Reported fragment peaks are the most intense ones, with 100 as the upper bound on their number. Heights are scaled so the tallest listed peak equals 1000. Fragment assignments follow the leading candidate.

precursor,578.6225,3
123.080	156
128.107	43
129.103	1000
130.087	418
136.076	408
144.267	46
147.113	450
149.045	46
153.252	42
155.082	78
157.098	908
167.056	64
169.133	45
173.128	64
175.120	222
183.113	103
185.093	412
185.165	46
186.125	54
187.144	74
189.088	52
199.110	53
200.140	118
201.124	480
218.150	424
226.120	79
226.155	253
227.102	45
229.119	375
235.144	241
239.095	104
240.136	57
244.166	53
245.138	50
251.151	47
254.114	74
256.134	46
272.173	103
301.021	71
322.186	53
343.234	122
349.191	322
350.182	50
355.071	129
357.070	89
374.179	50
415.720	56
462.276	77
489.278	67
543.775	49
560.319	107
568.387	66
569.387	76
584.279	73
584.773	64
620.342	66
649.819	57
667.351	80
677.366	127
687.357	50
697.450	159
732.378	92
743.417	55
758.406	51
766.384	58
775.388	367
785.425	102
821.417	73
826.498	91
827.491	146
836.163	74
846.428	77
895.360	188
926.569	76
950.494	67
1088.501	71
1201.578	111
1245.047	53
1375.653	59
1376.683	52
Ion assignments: [(147.113, "y1 +K"), (218.150, "y2 +A"), (349.191, "y3 +M"), (462.276, "y4 +L"), (620.342, "y6 +GT"), (677.366, "y7 +G"), (821.417, "y9 +GS"), (667.351, "y14^2"), (775.388, "y16^2 +SE"), (185.093, "b2 +SP"), (129.103, "y1-H2O"), (130.087, "y1-NH3"), (200.140, "y2-H2O"), (201.124, "y2-NH3"), (766.384, "y16-H2O^2"), (254.114, "b3-H2O"), (157.098, "a2")]
Candidate: SPSEERVGAGSGGTLMAK (0.99)
Modified residues: none
Calculated mass: 1732.8414 Da
Error: +2.5 ppm
Share of listed intensity explained: 48%
Bond coverage: 9 of 17
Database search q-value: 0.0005
Source protein: Peptidoglycan-associated protein (pal, A0A0K2GHI3)
Position in protein: 95-112
Protein's organism: Nitrospira moscoviensis
Observed mass: 1732.846 Da

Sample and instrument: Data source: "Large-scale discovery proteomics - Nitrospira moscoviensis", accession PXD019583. The sample under study is from Nitrospira moscoviensis. Experimental condition: strain: M-1; genome: NZ_CP011801.1; material: cells; medium: NOB mineral salts medium with nitrite; setting: membrane bioreactor, steady state; extract: membrane protein fraction (DDM solubilised). The digesting enzyme was trypsin. The mass spectrometer used for acquisition was Q Exactive.